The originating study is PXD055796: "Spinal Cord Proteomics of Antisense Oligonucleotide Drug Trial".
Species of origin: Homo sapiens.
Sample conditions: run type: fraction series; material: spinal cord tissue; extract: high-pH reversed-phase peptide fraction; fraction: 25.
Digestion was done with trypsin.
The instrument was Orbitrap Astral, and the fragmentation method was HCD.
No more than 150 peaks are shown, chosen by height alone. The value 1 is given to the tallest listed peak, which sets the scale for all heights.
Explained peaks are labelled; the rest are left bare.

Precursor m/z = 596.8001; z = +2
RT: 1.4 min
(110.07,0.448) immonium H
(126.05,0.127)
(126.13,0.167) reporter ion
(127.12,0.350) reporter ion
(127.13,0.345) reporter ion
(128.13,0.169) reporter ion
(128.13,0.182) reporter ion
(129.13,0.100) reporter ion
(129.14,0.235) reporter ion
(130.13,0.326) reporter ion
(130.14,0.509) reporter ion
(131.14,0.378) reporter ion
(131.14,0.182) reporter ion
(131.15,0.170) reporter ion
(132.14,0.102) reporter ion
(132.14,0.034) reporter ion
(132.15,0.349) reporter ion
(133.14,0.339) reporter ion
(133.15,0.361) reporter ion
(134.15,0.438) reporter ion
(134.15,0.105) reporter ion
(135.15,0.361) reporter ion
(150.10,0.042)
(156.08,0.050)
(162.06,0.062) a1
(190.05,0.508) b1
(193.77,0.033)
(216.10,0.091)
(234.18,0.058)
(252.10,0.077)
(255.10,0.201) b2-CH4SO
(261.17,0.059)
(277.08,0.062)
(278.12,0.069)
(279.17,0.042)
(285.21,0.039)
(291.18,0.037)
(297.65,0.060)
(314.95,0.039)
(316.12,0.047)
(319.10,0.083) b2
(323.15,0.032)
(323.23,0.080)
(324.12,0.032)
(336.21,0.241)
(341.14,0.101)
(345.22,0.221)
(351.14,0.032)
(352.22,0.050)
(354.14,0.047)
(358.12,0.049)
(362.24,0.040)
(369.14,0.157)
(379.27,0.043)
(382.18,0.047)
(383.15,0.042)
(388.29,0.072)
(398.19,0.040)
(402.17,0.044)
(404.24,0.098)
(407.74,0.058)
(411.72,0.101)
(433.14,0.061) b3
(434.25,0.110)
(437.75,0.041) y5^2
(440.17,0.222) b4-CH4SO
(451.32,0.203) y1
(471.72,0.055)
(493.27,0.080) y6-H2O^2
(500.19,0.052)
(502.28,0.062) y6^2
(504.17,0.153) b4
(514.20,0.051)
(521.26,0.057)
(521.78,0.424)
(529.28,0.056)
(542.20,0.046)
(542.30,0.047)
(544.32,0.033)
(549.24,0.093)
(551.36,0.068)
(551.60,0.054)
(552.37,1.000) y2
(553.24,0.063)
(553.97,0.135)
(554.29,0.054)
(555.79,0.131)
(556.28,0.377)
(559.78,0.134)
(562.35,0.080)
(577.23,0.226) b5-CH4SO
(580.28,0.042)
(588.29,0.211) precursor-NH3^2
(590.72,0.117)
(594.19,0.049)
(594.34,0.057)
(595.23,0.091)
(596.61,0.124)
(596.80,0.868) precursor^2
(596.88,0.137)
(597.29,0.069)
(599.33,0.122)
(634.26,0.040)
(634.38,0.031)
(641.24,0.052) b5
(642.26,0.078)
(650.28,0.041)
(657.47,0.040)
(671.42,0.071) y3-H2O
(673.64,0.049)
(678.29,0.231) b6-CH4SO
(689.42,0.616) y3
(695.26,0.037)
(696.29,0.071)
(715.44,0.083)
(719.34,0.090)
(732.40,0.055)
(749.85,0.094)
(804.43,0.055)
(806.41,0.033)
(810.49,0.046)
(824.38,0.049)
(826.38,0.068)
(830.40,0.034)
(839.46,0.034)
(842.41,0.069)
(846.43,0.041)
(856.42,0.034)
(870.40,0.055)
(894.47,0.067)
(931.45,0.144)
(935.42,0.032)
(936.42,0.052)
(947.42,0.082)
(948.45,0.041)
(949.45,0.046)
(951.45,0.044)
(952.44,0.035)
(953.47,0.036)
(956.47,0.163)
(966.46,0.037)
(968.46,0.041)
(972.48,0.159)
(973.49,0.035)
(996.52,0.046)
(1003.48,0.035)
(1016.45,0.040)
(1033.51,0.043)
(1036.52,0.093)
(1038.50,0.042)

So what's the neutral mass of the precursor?
Subtract 1.00728 from the m/z and multiply the result by 2: 1191.586 Da.

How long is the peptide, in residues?
Residue count: 7.

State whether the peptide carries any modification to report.
Yes. Modification entry: acetylation on the N-terminus, oxidation on M1 and a TMTpro tag on K7.

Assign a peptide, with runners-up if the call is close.
[Acetyl]-M[Oxidation]ENAHTK[TMTpro]
Assignment confidence: firm, 99%